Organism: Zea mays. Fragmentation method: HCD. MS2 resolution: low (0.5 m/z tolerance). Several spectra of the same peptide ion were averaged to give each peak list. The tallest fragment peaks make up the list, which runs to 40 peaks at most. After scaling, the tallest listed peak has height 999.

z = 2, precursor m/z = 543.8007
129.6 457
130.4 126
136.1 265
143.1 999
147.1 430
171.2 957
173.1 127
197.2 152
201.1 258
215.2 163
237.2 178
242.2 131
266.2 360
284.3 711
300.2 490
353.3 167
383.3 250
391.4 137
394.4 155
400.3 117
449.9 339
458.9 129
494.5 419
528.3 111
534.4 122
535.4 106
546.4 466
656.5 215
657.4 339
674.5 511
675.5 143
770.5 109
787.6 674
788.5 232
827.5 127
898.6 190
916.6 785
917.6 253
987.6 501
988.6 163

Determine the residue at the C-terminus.
Lysine, i.e. K.

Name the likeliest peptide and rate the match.
VAEIQYVHK, 0.99

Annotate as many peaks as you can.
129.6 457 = unknown
130.4 126 = unknown
136.1 265 = imm. Y
143.1 999 = a2
147.1 430 = y1
171.2 957 = b2
173.1 127 = unknown
197.2 152 = unknown
201.1 258 = unknown
215.2 163 = unknown
237.2 178 = unknown
242.2 131 = unknown
266.2 360 = y2-18
284.3 711 = y2
300.2 490 = b3
353.3 167 = unknown
383.3 250 = y3
391.4 137 = unknown
394.4 155 = y6(2+)
400.3 117 = unknown
449.9 339 = unknown
458.9 129 = y7(2+)
494.5 419 = y8(2+)
528.3 111 = y4-18
534.4 122 = unknown
535.4 106 = unknown
546.4 466 = y4
656.5 215 = y5-18
657.4 339 = y5-17
674.5 511 = y5
675.5 143 = y5+i
770.5 109 = y6-17
787.6 674 = y6
788.5 232 = y6+i
827.5 127 = unknown
898.6 190 = y7-18
916.6 785 = y7
917.6 253 = y7+i
987.6 501 = y8
988.6 163 = y8+i

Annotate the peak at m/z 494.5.
m/z 494.5 is labelled y8(2+), which refers to the last 8 residues (AEIQYVHK), charge 2+.

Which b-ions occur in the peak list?
b2 and b3.

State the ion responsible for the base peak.
m/z 143.1 is a2: the first 2 residues (VA), charge 1+, minus CO.

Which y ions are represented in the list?
y1, y2, y3, y4, y5, y6, y7 and y8.